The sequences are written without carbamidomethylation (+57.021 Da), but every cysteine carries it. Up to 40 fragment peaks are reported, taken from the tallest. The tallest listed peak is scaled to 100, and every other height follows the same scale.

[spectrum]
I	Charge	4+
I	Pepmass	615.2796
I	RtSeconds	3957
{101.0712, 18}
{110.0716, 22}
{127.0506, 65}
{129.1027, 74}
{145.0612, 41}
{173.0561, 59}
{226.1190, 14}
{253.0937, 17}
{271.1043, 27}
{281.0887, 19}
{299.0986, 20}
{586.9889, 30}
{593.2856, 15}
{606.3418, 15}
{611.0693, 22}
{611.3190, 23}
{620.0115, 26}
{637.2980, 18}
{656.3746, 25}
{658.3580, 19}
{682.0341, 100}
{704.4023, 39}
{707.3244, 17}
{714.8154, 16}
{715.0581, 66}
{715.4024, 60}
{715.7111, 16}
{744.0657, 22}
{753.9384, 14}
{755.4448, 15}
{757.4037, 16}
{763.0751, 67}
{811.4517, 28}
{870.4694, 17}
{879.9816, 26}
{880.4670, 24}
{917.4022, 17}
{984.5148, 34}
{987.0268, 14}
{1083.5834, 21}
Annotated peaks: -
Candidate peptides: no confident match
Observed mass: 2457.089 Da

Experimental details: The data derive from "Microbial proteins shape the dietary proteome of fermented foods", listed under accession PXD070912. Sample details: material: tempeh; extract: SDS lysate, S-Trap tryptic peptides. enzyme=trypsin. The instrument was Orbitrap Exploris 480, and the fragmentation method was HCD.